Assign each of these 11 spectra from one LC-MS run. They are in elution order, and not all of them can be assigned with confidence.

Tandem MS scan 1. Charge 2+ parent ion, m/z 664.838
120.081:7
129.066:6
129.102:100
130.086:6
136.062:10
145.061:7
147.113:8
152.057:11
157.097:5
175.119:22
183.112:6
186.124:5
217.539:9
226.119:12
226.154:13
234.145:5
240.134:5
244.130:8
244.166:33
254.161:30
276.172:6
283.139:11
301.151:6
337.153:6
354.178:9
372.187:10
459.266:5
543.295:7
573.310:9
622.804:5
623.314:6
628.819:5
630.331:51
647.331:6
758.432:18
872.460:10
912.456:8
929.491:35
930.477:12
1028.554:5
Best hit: none found

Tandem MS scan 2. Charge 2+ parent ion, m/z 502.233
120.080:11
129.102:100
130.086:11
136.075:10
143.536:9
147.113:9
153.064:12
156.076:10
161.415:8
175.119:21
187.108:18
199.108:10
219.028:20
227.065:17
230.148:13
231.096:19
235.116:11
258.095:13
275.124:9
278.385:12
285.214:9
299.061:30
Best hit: unassigned

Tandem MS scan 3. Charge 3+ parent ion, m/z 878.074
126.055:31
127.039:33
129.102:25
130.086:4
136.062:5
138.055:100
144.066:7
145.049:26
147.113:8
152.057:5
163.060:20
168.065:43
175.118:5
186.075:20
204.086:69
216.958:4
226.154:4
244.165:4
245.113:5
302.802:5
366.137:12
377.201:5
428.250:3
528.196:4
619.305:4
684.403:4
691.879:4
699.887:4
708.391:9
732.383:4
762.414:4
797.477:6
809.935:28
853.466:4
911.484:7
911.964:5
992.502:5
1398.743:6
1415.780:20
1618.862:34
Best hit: unidentified

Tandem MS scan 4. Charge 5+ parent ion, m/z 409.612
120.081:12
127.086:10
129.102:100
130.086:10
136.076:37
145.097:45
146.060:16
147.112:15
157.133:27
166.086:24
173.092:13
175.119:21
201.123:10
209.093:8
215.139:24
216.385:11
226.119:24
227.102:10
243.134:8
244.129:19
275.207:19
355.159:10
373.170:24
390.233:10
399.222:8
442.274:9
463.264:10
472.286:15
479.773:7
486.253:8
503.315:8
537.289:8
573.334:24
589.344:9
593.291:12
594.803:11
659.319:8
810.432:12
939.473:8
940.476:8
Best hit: IDKELQEDDEQRLREK
How sure: good, 90%
Intensity explained: 28%
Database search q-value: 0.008
Matched peaks: 147.112 is y1, 479.773 is y7++, 537.289 is y8++, 594.803 is y9++, 659.319 is y10++, 486.253 is b4, 129.102 is y1-H2O, 130.086 is y1-NH3, 940.476 is b15-H2O++, 201.123 is a2

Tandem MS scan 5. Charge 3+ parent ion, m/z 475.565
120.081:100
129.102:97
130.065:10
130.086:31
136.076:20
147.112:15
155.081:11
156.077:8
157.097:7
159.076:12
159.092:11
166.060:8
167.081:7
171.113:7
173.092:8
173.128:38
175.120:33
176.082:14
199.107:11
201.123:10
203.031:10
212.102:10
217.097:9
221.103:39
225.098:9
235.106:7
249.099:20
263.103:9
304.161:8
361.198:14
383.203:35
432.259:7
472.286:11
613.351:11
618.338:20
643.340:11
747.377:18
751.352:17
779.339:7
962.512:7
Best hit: FDAESKEWKER
How sure: firm, 99%
Intensity explained: 30%
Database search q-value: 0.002
Matched peaks: 175.120 is y1, 304.161 is y2, 432.259 is y3, 618.338 is y4, 747.377 is y5, 962.512 is y7, 263.103 is b2, 235.106 is a2, 120.081 is F immonium, 159.092 is W immonium

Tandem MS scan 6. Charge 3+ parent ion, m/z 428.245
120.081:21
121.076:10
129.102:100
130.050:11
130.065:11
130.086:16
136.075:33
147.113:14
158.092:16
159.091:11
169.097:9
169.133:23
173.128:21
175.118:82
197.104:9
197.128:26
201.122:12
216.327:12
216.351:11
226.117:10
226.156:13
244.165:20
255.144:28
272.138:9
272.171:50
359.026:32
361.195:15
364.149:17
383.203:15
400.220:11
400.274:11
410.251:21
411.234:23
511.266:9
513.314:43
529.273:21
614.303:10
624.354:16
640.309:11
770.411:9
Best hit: unidentified

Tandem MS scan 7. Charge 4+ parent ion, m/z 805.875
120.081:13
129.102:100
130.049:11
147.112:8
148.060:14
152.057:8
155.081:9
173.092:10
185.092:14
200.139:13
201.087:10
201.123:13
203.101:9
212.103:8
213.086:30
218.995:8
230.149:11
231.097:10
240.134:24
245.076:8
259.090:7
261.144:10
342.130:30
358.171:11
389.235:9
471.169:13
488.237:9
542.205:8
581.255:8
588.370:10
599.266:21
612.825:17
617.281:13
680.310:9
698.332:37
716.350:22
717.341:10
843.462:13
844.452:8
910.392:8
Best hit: not identified

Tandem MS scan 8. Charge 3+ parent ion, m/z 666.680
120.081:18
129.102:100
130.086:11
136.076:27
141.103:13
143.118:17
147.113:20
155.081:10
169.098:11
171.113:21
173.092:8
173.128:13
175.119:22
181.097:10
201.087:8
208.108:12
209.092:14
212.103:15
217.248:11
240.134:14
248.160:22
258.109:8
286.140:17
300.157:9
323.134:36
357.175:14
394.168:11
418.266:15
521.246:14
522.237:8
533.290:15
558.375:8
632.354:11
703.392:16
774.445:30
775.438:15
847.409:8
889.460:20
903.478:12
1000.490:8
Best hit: no peptide assigned

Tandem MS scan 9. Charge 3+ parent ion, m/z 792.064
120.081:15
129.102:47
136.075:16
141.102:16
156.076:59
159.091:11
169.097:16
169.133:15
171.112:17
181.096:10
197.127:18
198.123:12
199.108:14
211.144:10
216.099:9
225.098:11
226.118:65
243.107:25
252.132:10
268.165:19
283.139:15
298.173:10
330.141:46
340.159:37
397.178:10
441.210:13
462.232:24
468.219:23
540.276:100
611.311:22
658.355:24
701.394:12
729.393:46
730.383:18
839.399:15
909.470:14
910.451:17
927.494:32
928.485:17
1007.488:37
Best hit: unknown

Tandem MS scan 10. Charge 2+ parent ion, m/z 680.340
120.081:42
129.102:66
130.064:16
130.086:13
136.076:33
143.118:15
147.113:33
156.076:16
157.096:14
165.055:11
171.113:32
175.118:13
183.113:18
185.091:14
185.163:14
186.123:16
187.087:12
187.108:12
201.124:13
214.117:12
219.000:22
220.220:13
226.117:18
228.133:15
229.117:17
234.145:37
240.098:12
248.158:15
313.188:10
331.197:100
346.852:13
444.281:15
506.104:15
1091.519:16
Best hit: unknown

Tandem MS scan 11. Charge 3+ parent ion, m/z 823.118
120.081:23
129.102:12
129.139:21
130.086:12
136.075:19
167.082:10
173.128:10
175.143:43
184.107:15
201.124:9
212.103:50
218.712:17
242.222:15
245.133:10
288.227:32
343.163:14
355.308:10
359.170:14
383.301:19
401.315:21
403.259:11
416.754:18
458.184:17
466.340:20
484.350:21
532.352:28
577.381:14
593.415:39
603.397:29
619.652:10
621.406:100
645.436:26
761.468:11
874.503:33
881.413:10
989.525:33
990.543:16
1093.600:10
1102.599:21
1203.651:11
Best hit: not identified

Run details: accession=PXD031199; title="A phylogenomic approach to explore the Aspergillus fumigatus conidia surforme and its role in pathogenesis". Sample conditions: material: conidial surface peptides (trypsin shaving); medium: potato dextrose agar. The protease here was trypsin. Instrument of acquisition: Q Exactive HF.